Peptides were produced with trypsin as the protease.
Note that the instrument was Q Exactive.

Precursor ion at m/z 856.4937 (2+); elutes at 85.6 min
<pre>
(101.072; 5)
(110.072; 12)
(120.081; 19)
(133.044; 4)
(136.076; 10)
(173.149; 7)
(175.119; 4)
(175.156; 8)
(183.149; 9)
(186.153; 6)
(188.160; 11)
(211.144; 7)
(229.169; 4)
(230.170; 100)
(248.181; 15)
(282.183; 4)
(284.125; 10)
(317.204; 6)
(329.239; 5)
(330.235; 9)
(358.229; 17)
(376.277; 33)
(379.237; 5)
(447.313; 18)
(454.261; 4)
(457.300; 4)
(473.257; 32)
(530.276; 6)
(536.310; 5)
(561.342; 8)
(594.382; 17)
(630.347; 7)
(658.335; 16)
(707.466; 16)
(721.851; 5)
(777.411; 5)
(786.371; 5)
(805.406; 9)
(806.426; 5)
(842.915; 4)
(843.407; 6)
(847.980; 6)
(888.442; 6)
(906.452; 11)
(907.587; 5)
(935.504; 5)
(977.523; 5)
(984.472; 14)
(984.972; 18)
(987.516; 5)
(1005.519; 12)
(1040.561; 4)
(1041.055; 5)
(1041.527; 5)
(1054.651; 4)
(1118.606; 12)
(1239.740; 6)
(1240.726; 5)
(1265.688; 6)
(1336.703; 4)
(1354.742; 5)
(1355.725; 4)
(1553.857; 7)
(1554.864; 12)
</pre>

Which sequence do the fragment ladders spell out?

Precursor (2+) at m/z 856.4937: neutral mass 1710.973 Da.

The y ions, taken from the C-terminus, build up from water plus a proton (19.018):
y1 376.277: +357.259 = K(+229.16)
y2 447.313: +71.036 = A
y3 594.382: +147.069 = F
y4 707.466: +113.084 = L/I
y6 907.587: +200.121 = maybe L/I + S, or T + V; order not shown
y7 1054.651: +147.064 = F
y9 1239.740: +185.089 = maybe A + N, or G + Q; order not shown
Remainder from the last y ion to MH+: 472.24 = maybe D + Q, or E + N, after taking off the terminal +229.16; order not shown

Reading the b ions from the N-terminus, with a proton (1.007) as the start:
b1 358.229: +357.222 = Q with the terminal +229.16
b2 473.257: +115.028 = D
b3 530.276: +57.019 = G
b4 658.335: +128.059 = Q
b5 805.406: +147.071 = F
b6 906.452: +101.046 = T
b7 1005.519: +99.067 = V
b8 1118.606: +113.087 = L/I
b10 1336.703: +218.097 = maybe A + F; order not shown
(MH+ - H2O) less the final b ion: 357.27 = K(+229.16)

It matches [TMT6plex]-QDGQFTVLFAK[TMT6plex], which is 1710.971 Da by calculation. Telling L from I takes more than these masses.

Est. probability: 0.99
Ions assigned: immonium Q 101.072; immonium F 120.081; cleaved tag 230.170; a1 330.235; b1 358.229; y1 376.277; y2 447.313; b2 473.257; b3 530.276; y3 594.382; b4 658.335; y4 707.466; a5 777.411; b5 805.406; precursor-NH3²⁺ 847.980; b6-H2O 888.442; b6 906.452; y6 907.587; a7 977.523; b7-H2O 987.516; b7 1005.519; y7 1054.651; b8 1118.606; y9 1239.740; b10 1336.703